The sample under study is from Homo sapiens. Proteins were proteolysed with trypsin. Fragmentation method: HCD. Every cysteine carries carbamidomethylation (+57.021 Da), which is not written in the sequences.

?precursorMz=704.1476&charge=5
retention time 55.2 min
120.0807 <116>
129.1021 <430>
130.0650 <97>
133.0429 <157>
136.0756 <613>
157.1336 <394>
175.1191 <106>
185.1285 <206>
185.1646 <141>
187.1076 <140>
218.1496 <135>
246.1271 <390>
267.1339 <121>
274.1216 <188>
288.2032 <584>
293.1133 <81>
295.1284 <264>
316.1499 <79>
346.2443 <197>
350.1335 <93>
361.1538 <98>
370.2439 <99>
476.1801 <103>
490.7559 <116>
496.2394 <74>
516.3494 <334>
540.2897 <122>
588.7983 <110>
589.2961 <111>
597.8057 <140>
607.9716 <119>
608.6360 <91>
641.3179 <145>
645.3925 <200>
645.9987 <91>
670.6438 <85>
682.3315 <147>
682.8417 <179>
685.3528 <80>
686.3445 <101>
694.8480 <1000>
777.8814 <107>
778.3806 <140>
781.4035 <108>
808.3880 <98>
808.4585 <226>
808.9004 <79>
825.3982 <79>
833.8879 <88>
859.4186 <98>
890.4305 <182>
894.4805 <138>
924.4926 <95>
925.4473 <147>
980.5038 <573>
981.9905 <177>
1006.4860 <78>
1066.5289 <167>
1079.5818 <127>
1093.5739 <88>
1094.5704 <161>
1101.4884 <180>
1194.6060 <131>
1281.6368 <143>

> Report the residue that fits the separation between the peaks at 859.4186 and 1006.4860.
The observed gap, 147.0674, agrees with the residue mass of phenylalanine (F), 147.0684.

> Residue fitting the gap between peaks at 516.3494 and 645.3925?
The spacing comes out at 129.0431. That corresponds to glutamate (E), residue mass 129.0426.

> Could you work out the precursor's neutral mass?
M = (m/z − 1.00728) × 5 = 3515.702 Da.

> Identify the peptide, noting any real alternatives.
ALEKNESSFASHKWYAICLSDVGDYEGIKAK
ID confidence: 99%

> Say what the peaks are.
y2 +AK (218.15), y3 +K (346.24), y5 +GI (516.35), y6 +E (645.39), y7 +Y (808.46), y9 +GD (980.50), y9 2+ (490.76), y10 +V (1079.58), y10 2+ (540.29), y11 +D (1194.61), y11 2+ (597.81), y12 +S (1281.64), y12 2+ (641.32), y14 2+ +CL (777.88), b2 +AL (185.13), b6 (685.35), b8 +SS (859.42), b9 +F (1006.49), b14 2+ (808.39), b16 2+ +YA (925.45), b17 2+ +I (981.99), y1-H2O (129.10), y11-H2O 2+ (588.80), y11-NH3 2+ (589.30), a2 (157.13), IC-CO internal (246.13), IC internal (274.12), YE internal (293.11), LSD internal (316.15), YEG internal (350.13), CLS internal (361.15), GIKA internal (370.24), CLSD internal (476.18), Imm-F (120.08), Imm-C(cam) (133.04), Imm-Y (136.08), y14 2+ iso1 (778.38)

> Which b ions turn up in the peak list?
b2, b6, b8, b9, b14, b16 and b17.

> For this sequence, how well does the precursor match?
The calculated m/z comes out at 704.1479, for an error of -0.4 ppm.